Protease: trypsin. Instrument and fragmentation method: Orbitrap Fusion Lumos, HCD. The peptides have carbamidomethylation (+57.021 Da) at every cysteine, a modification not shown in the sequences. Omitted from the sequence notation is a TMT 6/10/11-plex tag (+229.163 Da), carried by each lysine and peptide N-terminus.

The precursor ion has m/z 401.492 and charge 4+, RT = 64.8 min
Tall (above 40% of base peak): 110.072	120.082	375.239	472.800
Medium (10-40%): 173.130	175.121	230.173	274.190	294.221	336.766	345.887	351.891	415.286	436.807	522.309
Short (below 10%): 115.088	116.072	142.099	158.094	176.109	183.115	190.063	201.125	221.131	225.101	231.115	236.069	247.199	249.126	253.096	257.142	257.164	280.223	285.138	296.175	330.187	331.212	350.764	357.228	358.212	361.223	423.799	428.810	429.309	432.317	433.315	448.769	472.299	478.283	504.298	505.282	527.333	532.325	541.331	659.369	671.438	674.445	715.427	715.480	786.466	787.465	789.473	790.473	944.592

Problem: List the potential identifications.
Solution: KIEDHFTVR
Assignment confidence: firm
Other possibilities: n/a

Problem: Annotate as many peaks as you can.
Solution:
y1+	175.121
y2+	274.190
y3+	375.239
y4+	522.309
y5+	659.369
y5++	330.187
b1++	294.221
b2++	350.764
b3++	415.286
b4+	944.592
b4++	472.800
b5++	541.331
b5+++	361.223
y1-NH3+	158.094
y2-NH3+	257.164
y3-H2O+	357.228
y3-NH3+	358.212
y4-H2O+	504.298
y4-NH3+	505.282
b5-H2O++	532.325
internal TV-CO	173.130
internal TV-H2O	183.115
internal TV	201.125
internal FT-CO	221.131
internal DH-CO	225.101
internal FT-H2O	231.115
internal FT	249.126
internal DH	253.096
internal HF-CO	257.142
internal HF	285.138
immonium H	110.072
immonium F	120.082
cleaved tag	230.173

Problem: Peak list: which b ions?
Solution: b1, b2, b3, b4 and b5.

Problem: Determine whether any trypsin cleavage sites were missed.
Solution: The missed-cleavage count is 1, with no cut after K1.

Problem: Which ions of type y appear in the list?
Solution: y1, y2, y3, y4 and y5.